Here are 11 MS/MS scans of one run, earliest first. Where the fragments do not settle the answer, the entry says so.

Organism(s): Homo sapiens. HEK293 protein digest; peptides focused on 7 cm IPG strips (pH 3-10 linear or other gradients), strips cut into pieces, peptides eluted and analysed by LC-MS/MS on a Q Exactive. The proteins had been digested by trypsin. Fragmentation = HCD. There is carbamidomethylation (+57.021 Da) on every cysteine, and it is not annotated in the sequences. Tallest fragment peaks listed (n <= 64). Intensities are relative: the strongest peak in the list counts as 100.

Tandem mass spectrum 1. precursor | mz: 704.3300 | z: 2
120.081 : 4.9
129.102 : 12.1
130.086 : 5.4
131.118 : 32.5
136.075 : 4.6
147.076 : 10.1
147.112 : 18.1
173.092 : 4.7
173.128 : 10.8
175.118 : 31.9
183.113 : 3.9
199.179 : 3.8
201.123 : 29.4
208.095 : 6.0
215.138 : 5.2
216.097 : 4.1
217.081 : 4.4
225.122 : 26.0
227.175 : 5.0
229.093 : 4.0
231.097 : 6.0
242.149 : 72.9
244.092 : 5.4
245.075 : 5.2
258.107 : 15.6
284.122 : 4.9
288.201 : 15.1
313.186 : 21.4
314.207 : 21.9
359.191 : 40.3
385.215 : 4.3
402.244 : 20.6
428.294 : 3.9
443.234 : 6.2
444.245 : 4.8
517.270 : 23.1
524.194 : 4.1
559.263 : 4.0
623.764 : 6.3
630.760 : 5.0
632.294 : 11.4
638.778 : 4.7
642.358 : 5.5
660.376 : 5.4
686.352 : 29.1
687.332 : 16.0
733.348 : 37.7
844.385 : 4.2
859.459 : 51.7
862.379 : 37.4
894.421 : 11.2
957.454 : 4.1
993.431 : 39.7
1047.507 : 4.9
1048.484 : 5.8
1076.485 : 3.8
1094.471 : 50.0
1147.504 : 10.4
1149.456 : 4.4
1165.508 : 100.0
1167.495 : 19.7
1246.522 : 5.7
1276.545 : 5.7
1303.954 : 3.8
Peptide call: LQATMETDDNIR with an M+1 precursor, high, 90%
Explained intensity: 53%; Cleavages seen: 10 of 11; Source protein: Lipopolysaccharide-responsive and beige-like anchor protein (LRBA, P50851); Location: 2772-2783
Peak annotations: y1 175.12 | y2 288.20 | y3 402.24 | y4 517.27 | y5 632.29 | y6 733.35 | y7 862.38 | y8 993.43 | y9 1094.47 | y10 1165.51 | b2 242.15 | b3 313.19 | y3-17 385.22 | y10-18 1147.50 | y11-17 1276.55 | y11-17(2+) 638.78 | b2-17 225.12 | int. AT 173.09 | int. TD 217.08 | int. ET 231.10

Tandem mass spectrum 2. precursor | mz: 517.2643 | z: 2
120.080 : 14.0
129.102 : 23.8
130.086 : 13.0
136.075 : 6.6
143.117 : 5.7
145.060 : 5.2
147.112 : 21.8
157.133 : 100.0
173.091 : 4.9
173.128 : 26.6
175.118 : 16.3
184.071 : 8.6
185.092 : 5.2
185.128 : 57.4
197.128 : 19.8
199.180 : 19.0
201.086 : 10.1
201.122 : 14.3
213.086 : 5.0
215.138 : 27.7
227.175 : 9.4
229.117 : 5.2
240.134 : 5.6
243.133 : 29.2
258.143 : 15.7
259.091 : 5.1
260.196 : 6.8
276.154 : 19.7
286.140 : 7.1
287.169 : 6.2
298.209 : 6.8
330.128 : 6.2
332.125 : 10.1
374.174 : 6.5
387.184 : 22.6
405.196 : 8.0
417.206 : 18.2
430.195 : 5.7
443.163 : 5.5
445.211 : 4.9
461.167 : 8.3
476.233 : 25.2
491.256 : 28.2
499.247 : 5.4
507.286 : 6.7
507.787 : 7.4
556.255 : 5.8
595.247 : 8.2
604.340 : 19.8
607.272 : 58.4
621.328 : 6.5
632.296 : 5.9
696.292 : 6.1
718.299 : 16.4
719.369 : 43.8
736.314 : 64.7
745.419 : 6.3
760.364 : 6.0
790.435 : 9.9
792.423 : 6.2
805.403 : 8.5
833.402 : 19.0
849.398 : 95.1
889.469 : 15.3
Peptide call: ALLEMAEEK, moderate, 75%; or ALLQ[+0.9840]MAEEK, very low, 10%
Peak annotations, taking the likeliest candidate: y1 147.11 | y2 276.15 | y3 405.20 | y4 476.23 | y5 607.27 | y6 736.31 | y7 849.40 | b2 185.13 | b3 298.21 | y1-18 129.10 | y1-17 130.09 | y2-18 258.14 | y3-18 387.18 | y6-18 718.30 | a2 157.13 | int. AE-28 173.09 | int. LL-28 199.18 | int. AE 201.09 | int. LE-28 215.14 | int. LL 227.18 | int. LE 243.13 | int. EE 259.09 | int. AEE 330.13 | int. EMA 332.13 | int. LEM 374.17 | int. LEMA 445.21 | int. EMAE 461.17

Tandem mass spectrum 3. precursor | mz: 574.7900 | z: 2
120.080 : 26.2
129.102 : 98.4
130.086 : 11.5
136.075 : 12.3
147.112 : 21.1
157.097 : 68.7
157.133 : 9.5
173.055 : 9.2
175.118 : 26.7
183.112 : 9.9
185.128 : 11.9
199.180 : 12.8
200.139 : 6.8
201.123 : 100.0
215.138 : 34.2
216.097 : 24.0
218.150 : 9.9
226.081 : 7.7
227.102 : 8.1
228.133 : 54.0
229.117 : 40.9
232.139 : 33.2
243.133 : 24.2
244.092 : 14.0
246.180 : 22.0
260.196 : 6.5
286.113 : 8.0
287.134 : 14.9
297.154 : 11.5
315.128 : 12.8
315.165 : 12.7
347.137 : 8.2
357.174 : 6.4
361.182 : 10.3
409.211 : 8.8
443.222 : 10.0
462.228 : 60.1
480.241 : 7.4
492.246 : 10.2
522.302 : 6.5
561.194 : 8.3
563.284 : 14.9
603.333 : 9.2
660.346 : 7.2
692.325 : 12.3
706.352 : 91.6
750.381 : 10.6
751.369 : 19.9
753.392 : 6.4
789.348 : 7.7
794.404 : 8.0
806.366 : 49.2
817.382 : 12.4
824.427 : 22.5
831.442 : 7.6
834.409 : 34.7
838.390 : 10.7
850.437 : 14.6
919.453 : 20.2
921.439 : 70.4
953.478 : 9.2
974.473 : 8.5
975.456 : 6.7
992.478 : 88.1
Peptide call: [+43.0058]-IASQMITEGR, very high, 99%
Explained intensity: 54%; Cleavages seen: 8 of 9; Source protein: COP9 signalosome complex subunit 4 (COPS4, Q9BT78); Location: 338-347
Peak annotations: y1 175.12 | y2 232.14 | y3 361.18 | y4 462.23 | y6 706.35 | y7 834.41 | y8 921.44 | y9 992.48 | b1 157.10 | b2 228.13 | b3 315.17 | b4 443.22 | y7-17 817.38 | y9-17 975.46 | b3-18 297.15 | a1 129.10 | a2 200.14 | int. IT 215.14 | int. SQ 216.10 | int. ASQ 287.13 | int. SQM 347.14

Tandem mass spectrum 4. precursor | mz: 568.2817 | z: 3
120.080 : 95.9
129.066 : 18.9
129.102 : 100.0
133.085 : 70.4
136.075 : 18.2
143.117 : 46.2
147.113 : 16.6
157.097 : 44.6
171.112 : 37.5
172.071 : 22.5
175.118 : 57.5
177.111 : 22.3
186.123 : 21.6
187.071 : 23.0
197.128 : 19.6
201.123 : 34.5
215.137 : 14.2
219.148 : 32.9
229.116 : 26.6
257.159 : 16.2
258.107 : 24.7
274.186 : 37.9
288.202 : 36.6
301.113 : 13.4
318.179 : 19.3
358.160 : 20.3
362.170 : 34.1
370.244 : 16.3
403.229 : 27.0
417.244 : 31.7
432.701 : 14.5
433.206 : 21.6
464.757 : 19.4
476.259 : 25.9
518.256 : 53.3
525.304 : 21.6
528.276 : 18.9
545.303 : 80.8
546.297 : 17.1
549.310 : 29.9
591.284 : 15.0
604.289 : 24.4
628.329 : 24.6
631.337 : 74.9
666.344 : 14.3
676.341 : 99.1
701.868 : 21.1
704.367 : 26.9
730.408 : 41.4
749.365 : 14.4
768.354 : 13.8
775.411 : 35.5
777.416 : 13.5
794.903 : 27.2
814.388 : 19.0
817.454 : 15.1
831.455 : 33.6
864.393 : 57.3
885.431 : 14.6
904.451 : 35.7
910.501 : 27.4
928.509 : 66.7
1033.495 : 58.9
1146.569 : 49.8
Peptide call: [+43.0058]-AGEAGKLEEVMQELR, very high, 99%
Explained intensity: 32%; Cleavages seen: 13 of 14; Source protein: Coronin-1B (CORO1B, Q9BR76); Location: 447-461
Peak annotations: y1 175.12 | y2 288.20 | y3 417.24 | y4 545.30 | y5 676.34 | y6 775.41 | y7 904.45 | y8 1033.50 | y9 1146.57 | y11(2+) 666.34 | y12(2+) 701.87 | y14(2+) 794.90 | b2 172.07 | b3 301.11 | y4-17 528.28 | int. AGK 257.16 | int. GEA 258.11 | int. EEV 358.16 | int. AGKL 370.24

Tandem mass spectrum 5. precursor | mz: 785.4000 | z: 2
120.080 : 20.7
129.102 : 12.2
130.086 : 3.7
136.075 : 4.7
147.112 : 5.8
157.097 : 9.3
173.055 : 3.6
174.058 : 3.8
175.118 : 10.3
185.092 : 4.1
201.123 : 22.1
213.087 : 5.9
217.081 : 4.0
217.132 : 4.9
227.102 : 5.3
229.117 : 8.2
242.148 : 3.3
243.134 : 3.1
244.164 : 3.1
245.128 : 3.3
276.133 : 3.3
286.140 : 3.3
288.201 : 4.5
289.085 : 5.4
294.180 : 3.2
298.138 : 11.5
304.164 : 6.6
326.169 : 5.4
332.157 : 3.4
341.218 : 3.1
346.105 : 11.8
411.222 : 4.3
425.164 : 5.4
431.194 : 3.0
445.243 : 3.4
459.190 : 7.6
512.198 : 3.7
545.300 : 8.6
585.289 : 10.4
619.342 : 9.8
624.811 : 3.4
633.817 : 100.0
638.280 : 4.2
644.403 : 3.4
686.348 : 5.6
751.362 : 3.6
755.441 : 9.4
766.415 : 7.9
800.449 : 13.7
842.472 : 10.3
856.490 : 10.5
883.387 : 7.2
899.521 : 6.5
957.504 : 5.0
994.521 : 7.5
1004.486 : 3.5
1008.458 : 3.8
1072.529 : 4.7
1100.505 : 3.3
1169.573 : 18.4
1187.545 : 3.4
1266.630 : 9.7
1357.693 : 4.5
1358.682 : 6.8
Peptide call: [+43.0058]-LFPPDDSPLPVSSR, high, 90%
Explained intensity: 51%; Cleavages seen: 9 of 13; Source protein: Serine/arginine-rich splicing factor 11 (SRSF11, Q05519); Location: 64-77
Peak annotations: y1 175.12 | y5 545.30 | y7 755.44 | y8 842.47 | y9 957.50 | y10 1072.53 | y11 1169.57 | y11(2+) 585.29 | y12 1266.63 | y12(2+) 633.82 | b1 157.10 | b2 304.16 | y2-17 245.13 | y3-17 332.16 | y12-18(2+) 624.81 | a1 129.10 | int. SP 185.09 | int. PD 213.09 | int. PPDD 425.16 | int. PPDDS 512.20 | imm F 120.08

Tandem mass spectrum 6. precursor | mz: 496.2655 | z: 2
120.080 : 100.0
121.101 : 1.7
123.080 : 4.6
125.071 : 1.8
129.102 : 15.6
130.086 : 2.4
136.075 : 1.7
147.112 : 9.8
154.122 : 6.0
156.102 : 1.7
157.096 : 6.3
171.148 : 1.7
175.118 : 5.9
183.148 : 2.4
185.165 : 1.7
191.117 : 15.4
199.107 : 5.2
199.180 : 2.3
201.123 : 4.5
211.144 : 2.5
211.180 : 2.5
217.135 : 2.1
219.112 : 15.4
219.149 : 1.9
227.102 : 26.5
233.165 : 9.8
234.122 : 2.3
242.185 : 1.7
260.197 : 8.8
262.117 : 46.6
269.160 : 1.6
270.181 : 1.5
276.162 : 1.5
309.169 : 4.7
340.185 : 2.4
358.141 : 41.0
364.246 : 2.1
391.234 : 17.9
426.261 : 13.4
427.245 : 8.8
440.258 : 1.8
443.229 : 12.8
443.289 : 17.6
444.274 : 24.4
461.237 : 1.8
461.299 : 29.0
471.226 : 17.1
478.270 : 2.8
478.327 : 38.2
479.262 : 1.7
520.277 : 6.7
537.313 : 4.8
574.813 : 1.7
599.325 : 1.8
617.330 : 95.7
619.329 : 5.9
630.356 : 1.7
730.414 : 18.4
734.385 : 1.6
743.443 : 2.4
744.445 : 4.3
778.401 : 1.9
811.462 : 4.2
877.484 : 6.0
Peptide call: [+43.0058]-AFIPEMLK, very high, 99%
Explained intensity: 61%; Cleavages seen: 7 of 7; Source protein: Nuclear respiratory factor 1 (NRF1, Q16656); Location: 207-214
Peak annotations: y1 147.11 | y2 260.20 | y3 391.23 | y4 520.28 | y5 617.33 | y5(2+) 309.17 | y6 730.41 | y7 877.48 | b2 262.12 | y1-18 129.10 | y1-17 130.09 | y2-18 242.19 | y5-18 599.33 | a2 234.12 | int. IP-28 183.15 | int. PE-28 199.11 | int. IP 211.14 | int. PE 227.10 | int. IPE 340.19 | int. PEM 358.14 | int. IPEM 471.23 | imm F 120.08

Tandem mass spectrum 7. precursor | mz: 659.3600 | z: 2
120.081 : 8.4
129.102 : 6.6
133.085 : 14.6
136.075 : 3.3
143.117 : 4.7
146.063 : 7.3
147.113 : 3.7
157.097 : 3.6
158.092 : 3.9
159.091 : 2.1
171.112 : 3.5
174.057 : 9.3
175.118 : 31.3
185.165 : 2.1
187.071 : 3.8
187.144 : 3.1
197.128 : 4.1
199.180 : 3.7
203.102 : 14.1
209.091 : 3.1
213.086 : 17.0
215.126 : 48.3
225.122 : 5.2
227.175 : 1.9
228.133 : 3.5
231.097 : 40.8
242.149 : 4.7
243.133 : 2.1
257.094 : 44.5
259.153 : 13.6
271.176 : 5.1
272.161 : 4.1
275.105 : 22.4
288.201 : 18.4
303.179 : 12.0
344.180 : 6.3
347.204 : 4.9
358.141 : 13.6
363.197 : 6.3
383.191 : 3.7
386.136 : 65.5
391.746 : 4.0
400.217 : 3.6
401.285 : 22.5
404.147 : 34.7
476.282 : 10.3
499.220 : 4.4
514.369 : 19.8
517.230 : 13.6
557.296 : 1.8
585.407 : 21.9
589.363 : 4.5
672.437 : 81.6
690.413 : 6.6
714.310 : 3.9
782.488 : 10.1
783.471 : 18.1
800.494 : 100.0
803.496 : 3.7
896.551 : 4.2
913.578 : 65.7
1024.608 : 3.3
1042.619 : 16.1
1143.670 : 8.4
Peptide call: [+43.0058]-MTELQSALLLR, very high, 99%
Explained intensity: 57%; Cleavages seen: 10 of 10; Source protein: Ubiquitin-conjugating enzyme E2 G1 (UBE2G1, P62253); Location: 1-11
Peak annotations: y1 175.12 | y2 288.20 | y3 401.29 | y4 514.37 | y5 585.41 | y6 672.44 | y7 800.49 | y8 913.58 | y9 1042.62 | y10 1143.67 | y1-17 158.09 | y2-17 271.18 | y7-18 782.49 | y7-17 783.47 | y7-18(2+) 391.75 | y8-17 896.55 | y9-18 1024.61 | int. LL-28 199.18 | int. TE-28 203.10 | int. TE-18 213.09 | int. EL-18 225.12 | int. LL 227.18 | int. TE 231.10 | int. LQ 242.15 | int. EL 243.13 | int. SAL 272.16 | int. TEL 344.18 | int. LQSA 400.22

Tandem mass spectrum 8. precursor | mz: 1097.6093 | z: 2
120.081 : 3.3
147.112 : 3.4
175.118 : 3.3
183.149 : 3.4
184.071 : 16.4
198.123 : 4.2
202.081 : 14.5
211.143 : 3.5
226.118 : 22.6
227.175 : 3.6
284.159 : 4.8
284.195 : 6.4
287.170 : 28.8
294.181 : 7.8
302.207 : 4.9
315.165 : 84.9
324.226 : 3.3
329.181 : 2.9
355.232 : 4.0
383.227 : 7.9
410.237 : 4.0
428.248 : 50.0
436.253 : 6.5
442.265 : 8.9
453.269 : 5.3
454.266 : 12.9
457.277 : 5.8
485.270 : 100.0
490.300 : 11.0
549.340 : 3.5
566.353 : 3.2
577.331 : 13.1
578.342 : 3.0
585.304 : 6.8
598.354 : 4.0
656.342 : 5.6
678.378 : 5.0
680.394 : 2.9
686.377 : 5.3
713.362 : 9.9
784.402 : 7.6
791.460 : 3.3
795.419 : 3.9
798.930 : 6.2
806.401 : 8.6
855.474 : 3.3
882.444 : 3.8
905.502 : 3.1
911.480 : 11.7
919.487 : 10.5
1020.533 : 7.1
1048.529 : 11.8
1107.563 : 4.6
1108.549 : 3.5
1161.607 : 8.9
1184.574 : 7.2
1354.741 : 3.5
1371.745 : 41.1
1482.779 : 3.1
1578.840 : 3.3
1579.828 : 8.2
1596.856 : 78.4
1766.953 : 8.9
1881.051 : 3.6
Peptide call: [+43.0058]-SAILGLPQPLLELNDSPVFK, very high, 99%
Explained intensity: 83%; Cleavages seen: 14 of 19; Source protein: Exportin-5 (XPO5, Q9HAV4); Location: 811-830
Peak annotations: y1 147.11 | y2 294.18 | y4 490.30 | y5 577.33 | y7 806.40 | y8 919.49 | y9 1048.53 | y10 1161.61 | y12 1371.75 | y12(2+) 686.38 | y14 1596.86 | y14(2+) 798.93 | y15(2+) 855.47 | y16 1766.95 | b2 202.08 | b3 315.17 | b4 428.25 | b5 485.27 | b6 598.35 | y13-17 1482.78 | y14-18 1578.84 | y14-17 1579.83 | b2-18 184.07 | b4-18 410.24 | a3 287.17 | a5 457.28 | int. LP-28 183.15 | int. PQ-28 198.12 | int. LP 211.14 | int. PQ 226.12 | int. IL 227.18 | int. SPV 284.16 | int. ILG 284.20 | int. PLL 324.23 | int. AILG 355.23 | int. LPQP 436.25 | int. PLLE 453.27 | int. PQPLL 549.34 | int. PLLEL 566.35 | int. PQPLLE 678.38 | int. PLLELN 680.39 | imm F 120.08

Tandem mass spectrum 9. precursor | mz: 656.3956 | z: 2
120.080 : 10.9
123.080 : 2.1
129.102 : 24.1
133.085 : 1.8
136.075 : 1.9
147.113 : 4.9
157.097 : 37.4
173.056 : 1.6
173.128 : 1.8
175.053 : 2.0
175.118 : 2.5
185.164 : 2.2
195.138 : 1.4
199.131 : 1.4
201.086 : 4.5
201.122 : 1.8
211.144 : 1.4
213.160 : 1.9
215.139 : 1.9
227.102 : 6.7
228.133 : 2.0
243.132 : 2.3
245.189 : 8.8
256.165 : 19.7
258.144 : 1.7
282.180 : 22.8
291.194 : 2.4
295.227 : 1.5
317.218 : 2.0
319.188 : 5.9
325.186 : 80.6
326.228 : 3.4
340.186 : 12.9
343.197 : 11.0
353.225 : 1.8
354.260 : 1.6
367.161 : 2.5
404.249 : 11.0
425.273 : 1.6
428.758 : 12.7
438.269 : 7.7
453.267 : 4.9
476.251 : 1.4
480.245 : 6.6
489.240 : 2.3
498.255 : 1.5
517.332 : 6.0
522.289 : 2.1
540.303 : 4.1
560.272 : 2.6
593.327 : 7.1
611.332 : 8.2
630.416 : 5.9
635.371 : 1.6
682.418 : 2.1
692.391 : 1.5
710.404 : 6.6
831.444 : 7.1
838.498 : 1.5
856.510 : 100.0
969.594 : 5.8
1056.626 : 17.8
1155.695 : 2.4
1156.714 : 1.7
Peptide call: [+43.0058]-LVSIPELLSAVK, very high, 99%
Explained intensity: 73%; Cleavages seen: 9 of 11; Source protein: Ubiquitin carboxyl-terminal hydrolase 24 (USP24, Q9UPU5); Location: 358-369
Peak annotations: y1 147.11 | y3 317.22 | y4 404.25 | y5 517.33 | y6 630.42 | y8 856.51 | y8(2+) 428.76 | y9 969.59 | y10 1056.63 | y11 1155.70 | b1 157.10 | b2 256.17 | b3 343.20 | y8-18 838.50 | b3-18 325.19 | b4-18 438.27 | a1 129.10 | int. SI-28 173.13 | int. SI 201.12 | int. IP 211.14 | int. EL-28 215.14 | int. PE 227.10 | int. EL 243.13 | int. SAV 258.14 | int. IPE 340.19 | int. IPEL 453.27 | int. PELLS 540.30

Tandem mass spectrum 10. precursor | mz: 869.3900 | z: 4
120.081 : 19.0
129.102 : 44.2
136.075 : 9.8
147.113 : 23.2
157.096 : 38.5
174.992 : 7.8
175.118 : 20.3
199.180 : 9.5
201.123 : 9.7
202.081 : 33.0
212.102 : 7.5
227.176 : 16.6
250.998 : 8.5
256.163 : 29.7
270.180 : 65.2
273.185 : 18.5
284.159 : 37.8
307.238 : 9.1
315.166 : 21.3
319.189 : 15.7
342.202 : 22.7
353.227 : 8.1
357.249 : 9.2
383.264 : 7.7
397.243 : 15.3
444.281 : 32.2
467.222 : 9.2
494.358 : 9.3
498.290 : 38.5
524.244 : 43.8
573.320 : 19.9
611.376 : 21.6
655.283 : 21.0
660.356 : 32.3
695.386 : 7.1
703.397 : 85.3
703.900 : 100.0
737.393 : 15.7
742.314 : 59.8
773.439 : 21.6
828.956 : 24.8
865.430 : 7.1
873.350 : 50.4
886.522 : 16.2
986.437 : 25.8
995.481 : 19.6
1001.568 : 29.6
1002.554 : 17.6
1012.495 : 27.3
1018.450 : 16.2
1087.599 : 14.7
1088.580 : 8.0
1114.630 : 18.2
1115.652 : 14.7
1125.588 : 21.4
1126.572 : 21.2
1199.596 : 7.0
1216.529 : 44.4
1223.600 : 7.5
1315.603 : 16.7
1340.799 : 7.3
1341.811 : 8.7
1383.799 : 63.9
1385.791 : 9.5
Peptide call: SNLFEDATSALVTGQSYENMVTEIMSMGYER with an M+1 precursor, high, 85%
Explained intensity: 26%; Cleavages seen: 11 of 30; Source protein: UV excision repair protein RAD23 homolog B (RAD23B, P54727); Location: 174-204
Peak annotations: y1 175.12 | y3 467.22 | y4 524.24 | y5 655.28 | y6 742.31 | y7 873.35 | y8 986.44 | y10 1216.53 | y11 1315.60 | b2 202.08 | b3 315.17 | b10-18 1018.45 | imm F 120.08 | imm Y 136.08

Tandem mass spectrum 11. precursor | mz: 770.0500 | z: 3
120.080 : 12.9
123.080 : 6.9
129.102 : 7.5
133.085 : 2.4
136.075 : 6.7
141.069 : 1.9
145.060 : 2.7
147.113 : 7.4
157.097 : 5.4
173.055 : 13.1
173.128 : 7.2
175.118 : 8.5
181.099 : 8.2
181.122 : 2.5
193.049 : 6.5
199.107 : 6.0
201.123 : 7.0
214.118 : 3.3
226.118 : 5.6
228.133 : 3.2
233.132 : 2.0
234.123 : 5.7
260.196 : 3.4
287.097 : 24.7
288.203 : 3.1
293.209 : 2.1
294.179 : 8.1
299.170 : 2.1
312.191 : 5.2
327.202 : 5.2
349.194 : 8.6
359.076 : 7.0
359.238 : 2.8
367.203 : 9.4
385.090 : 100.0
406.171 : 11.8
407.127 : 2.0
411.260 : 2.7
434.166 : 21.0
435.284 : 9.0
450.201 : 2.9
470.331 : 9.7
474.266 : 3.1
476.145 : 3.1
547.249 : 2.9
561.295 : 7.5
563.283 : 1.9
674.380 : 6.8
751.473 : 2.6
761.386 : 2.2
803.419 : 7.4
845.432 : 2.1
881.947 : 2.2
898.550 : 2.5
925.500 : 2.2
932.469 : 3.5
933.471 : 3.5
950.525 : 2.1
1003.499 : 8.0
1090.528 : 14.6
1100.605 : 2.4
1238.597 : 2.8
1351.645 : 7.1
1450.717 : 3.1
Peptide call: [+43.0058]-ENFIPTIVNFSAEEISDAIR, very high, 99%
Explained intensity: 41%; Cleavages seen: 16 of 19; Source protein: Cytoplasmic dynein 1 heavy chain 1 (DYNC1H1, Q14204); Location: 3345-3364
Peak annotations: y1 175.12 | y2 288.20 | y3 359.24 | y4 474.27 | y5 561.30 | y6 674.38 | y7 803.42 | y8 932.47 | y9 1003.50 | y10 1090.53 | y12 1351.65 | y13 1450.72 | b1 173.06 | b2 287.10 | b3 434.17 | b4 547.25 | a1 145.06 | a3 406.17 | int. IPT-18 294.18 | int. IPT 312.19 | int. IVN 327.20 | int. PTIV 411.26 | imm F 120.08 | y8 M+1 933.47